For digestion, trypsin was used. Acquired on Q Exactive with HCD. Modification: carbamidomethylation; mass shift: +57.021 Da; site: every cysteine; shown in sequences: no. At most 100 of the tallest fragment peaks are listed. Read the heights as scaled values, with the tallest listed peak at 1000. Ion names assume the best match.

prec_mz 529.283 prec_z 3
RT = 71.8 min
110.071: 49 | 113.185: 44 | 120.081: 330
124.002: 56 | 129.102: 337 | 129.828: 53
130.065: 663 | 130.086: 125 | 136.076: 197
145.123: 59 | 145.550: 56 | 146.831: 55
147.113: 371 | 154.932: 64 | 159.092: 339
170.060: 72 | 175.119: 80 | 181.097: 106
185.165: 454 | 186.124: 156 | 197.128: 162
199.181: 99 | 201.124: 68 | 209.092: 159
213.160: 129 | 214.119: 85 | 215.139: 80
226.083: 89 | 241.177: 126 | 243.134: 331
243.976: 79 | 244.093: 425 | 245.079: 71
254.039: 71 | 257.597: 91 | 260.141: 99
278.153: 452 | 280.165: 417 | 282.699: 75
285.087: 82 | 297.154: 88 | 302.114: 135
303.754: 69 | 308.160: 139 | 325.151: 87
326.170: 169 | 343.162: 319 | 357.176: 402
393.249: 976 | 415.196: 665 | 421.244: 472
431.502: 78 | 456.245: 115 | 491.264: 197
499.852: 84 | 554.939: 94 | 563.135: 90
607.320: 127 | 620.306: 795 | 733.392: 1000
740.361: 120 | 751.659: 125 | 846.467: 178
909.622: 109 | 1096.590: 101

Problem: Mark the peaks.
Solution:
| m/z | ion |
|---|---|
| 147.11 | y1 +K |
| 278.15 | y2 +M |
| 491.26 | y4 +NV |
| 620.31 | y5 +E |
| 733.39 | y6 +L |
| 846.47 | y7 +I |
| 326.17 | b3 +EPV |
| 740.36 | b6 +IWD |
| 129.10 | y1-H2O |
| 130.09 | y1-NH3 |
| 260.14 | y2-H2O |
| 209.09 | b2-H2O |
| 308.16 | b3-H2O |
| 421.24 | b4-H2O |
| 607.32 | b5-H2O |
| 325.15 | int. ENV-H2O |
| 343.16 | int. ENV |
| 357.18 | int. LEN |
| 415.20 | int. IWD |
| 456.25 | int. LENV |
| 159.09 | imm. W |

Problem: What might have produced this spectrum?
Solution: EPVIWDILENVMK (very strong)

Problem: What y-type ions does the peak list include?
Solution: y1, y2, y4, y5, y6 and y7.

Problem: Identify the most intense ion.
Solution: At m/z 733.392: y6, corresponding to the last 6 residues (LENVMK), charge 1+.